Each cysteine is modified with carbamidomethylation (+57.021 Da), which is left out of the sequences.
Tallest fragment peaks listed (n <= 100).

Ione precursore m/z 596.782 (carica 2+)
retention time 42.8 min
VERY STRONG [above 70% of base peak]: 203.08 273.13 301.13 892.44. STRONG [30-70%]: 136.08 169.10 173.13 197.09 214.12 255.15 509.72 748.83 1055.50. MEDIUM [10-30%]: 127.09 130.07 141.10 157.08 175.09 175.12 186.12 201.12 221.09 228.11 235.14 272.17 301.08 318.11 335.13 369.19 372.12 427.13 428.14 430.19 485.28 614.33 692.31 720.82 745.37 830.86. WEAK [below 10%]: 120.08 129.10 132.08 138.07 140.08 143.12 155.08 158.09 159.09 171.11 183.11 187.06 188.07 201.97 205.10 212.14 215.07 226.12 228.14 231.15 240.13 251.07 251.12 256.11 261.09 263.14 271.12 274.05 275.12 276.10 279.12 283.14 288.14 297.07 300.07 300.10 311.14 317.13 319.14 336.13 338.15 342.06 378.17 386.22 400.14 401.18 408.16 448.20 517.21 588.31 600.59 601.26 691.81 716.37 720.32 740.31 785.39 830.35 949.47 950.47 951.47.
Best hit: HYFMEVNPR
Probability correct: 99%
Alternative assignments: -
Molecular formula: C54H77N15O14S
Calculated monoisotopic mass: 1191.5495 Da
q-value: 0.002
From protein: Pyruvate carboxylase (PTSG_12562, F2UEH3)
Protein's organism: Salpingoeca rosetta
Observed mass: 1191.549 Da
Residues whose order the peaks leave open: none
Identified fragments:
* 175.12 = y1 +R
* 272.17 = y2 +P
* 386.22 = y3 +N
* 485.28 = y4 +V
* 614.33 = y5 +E
* 745.37 = y6 +M
* 892.44 = y7 +F
* 1055.50 = y8 +Y
* 301.13 = b2 +HY
* 448.20 = b3 +F
* 158.09 = y1-NH3
* 255.15 = y2-NH3
* 369.19 = y3-NH3
* 430.19 = b3-H2O
* 273.13 = a2
* 186.12 = int VN-CO
* 214.12 = int VN
* 251.12 = int FM-CO
* 261.09 = int ME
* 279.12 = int FM
* 283.14 = int YF-CO
* 311.14 = int YF
* 408.16 = int FME
* 120.08 = immonium F
* 136.08 = immonium Y

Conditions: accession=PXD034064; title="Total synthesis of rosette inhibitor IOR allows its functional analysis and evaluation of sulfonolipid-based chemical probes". Digestion was done with trypsin.